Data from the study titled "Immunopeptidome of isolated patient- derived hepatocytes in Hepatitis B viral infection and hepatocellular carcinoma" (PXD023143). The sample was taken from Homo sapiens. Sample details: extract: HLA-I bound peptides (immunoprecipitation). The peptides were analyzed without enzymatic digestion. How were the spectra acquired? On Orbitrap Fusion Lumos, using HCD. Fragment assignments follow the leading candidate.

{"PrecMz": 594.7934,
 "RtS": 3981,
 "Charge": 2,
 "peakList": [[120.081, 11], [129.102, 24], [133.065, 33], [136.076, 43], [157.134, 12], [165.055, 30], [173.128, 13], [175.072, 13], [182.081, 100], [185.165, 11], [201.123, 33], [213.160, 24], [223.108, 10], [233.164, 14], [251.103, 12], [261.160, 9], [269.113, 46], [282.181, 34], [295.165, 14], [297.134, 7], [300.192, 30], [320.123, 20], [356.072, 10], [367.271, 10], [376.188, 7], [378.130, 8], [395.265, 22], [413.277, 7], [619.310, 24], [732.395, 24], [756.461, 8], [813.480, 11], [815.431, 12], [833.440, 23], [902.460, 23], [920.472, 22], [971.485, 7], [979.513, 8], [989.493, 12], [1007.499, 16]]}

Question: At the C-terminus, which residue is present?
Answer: Tyrosine, written Y.

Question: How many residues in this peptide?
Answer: Length: 10 residues.

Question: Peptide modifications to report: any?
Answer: None.

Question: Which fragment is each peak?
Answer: 182.081 is y1 +Y; 269.113 is y2 +S; 619.310 is b5; 732.395 is b6 +L; 833.440 is b7 +T; 920.472 is b8 +S; 1007.499 is b9 +S; 251.103 is y2-18; 815.431 is b7-18; 902.460 is b8-18; 989.493 is b9-18; 979.513 is a9; 175.072 is internal-SS; 233.164 is internal-LF-28; 261.160 is internal-LF; 376.188 is internal-LFD; 378.130 is internal-FDD; 120.081 is immonium F; 136.076 is immonium Y

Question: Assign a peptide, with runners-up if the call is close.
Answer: KLFDDLTSSY (confidence 99%)